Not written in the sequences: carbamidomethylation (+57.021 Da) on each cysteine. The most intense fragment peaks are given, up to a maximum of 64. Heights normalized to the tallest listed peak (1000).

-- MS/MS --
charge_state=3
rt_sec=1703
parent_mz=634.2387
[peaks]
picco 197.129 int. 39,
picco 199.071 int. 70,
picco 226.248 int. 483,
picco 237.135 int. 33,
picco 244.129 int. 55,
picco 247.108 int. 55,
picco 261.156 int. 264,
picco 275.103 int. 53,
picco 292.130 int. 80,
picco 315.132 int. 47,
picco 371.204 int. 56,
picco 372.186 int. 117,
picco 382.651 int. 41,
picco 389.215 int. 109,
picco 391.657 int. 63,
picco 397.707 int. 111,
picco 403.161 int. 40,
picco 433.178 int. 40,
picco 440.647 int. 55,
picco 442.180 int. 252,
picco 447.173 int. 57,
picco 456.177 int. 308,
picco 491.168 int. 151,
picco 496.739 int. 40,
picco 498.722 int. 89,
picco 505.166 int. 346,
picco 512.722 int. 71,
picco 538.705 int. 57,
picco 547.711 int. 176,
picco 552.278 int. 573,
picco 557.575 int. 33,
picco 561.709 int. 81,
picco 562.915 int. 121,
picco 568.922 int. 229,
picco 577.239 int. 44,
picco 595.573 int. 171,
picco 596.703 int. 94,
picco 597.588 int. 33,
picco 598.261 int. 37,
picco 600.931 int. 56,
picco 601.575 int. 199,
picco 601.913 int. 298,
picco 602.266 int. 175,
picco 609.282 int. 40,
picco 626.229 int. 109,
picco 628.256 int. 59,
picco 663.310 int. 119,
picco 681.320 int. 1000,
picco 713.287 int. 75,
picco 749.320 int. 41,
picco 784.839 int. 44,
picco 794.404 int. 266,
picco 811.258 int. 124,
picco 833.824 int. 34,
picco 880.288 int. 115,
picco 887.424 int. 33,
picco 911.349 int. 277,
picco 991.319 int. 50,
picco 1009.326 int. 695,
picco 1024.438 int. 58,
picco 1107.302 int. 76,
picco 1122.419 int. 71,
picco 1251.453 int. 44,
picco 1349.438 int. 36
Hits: {"AARDS(+79.97)DDS(+79.97)EIEYQNK": "almost certain, 99%"}
Modified residues: phosphorylation on S5 and phosphorylation on S8 | Elemental formula: C70H111N21O37P2 | Mass error: +0.9 ppm | Share of listed intensity explained: 58% | Bonds covered: 6 of 14 | Order taken from the database: A1-D7, S8-E9, N14-K15
Ions assigned:
y2 +NK: 261.156
y3 +Q: 389.215
y4 +Y: 552.278
y5 +E: 681.320
y6 +I: 794.404
y6(2+): 397.707
b7: 811.258
b9 +S(+79.97)E: 1107.302
b11 +IE: 1349.438
y2-NH3: 244.129
y3-H2O: 371.204
y3-NH3: 372.186
y5-H2O: 663.310
y8-H3PO4(2+): 496.739
b6-H3PO4: 598.261
b7-H3PO4: 713.287
b8-H3PO4: 880.288
b8-H3PO4(2+): 440.647
b9-H3PO4: 1009.326
b9-H3PO4(2+): 505.166
b10-H3PO4: 1122.419
b10-H3PO4(2+): 561.709
b11-H3PO4: 1251.453
b11-H3PO4(2+): 626.229
p-H3PO4(3+): 601.575
int. YQ: 292.130
p-H3PO4(3+) isotope: 601.913

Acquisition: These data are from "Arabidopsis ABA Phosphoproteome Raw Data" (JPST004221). Sample species: Arabidopsis thaliana. Sample details: strain: Col-0; genotype: wild type; material: root; treatment: abscisic acid (ABA); dose: 50 µM; time: 0 min; extract: phosphopeptide enrichment (HAMMOC). Protease for the digest: trypsin. Setup: Q Exactive, HCD.